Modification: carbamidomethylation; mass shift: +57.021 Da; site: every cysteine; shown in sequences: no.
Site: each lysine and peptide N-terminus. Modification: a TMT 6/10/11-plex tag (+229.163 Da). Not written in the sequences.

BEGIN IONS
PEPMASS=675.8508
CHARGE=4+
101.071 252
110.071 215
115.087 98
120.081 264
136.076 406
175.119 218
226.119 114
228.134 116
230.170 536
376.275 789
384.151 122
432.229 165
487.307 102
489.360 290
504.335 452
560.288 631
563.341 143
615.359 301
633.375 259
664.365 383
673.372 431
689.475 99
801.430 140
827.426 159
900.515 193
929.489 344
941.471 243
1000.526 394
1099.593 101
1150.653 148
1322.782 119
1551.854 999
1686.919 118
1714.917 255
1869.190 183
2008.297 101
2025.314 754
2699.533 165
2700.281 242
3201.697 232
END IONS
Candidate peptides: {"SDQLQQAVQSQGFINYCQK": "99%"}
Chemical formula: C111[13C]8H188N30[15N]2O37S
Calculated mass: 2699.3743 Da
Precursor mass error: -0.1 ppm
Bonds covered: 12 of 18
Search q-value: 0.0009
Source protein: Protein transport protein Sec31A (SEC31A, O94979)
Protein positions: 442-460
Observed mass: 2699.374 Da
Order taken from the database: S1-D2, Q9-I14
Ion assignments: 101.071 imm. Q, 120.081 imm. F, 136.076 imm. Y, 228.134 int VQ, 230.170 intact tag, 376.275 y1, 432.229 b2, 487.307 y2-17, 504.335 y2, 560.288 b3, 664.365 y3, 673.372 b4, 801.430 b5, 827.426 y4, 929.489 b6, 941.471 y5, 1000.526 b7, 1099.593 b8

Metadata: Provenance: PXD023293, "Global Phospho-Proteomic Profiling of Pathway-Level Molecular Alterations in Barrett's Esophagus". Species of origin: Homo sapiens. Conditions of this sample: material: esophageal biopsy; multiplexed: Barrett's esophagus, paired adjacent normal and non-Barrett's control biopsies. Digestion enzyme: trypsin. The data come from Q Exactive HF-X. Processing: isotope clusters collapsed and converted to charge 1; other peaks left as measured.